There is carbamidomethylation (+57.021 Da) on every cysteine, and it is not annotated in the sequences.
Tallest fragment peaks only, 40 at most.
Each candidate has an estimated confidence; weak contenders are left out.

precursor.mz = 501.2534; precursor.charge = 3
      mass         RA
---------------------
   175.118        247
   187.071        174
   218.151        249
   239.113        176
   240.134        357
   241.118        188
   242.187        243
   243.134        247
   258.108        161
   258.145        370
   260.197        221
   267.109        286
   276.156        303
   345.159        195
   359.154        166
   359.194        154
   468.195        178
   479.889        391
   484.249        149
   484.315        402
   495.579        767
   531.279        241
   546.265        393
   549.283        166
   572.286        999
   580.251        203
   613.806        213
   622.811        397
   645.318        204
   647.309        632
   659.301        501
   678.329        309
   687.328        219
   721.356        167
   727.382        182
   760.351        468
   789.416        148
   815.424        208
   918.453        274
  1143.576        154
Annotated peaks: y2 276.156, y6 789.416, y7 918.453, y9 1143.576, y9^2 572.286, y10^2 622.811, y11^2 687.328, b2 258.145, b3 359.194, b9^2 549.283, b10^2 613.806, b11^2 678.329, b2-H2O 240.134, b2-NH3 241.118, prec-NH3^3 495.579, int. QE 258.108
Leading candidate: KETPQEEVREEK (98%)
Monoisotopic mass: 1500.7420 Da | Share of listed intensity explained: 44% | Bonds covered: 8 of 11 | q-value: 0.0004 | Source protein: Flagellar motor switch protein FliN (fliN, O67495) | Position in protein: 13-24 | Species: Aquifex aeolicus

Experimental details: Sample species: Aquifex aeolicus. The sample: strain: VF5; material: cells; medium: SME mineral medium with thiosulfate under H2/CO2; time: late exponential phase; extract: total protein extract (5% SDS), S-Trap digestion. The digest was prepared with trypsin. Fragmentation was carried out by HCD, with Q Exactive as the instrument.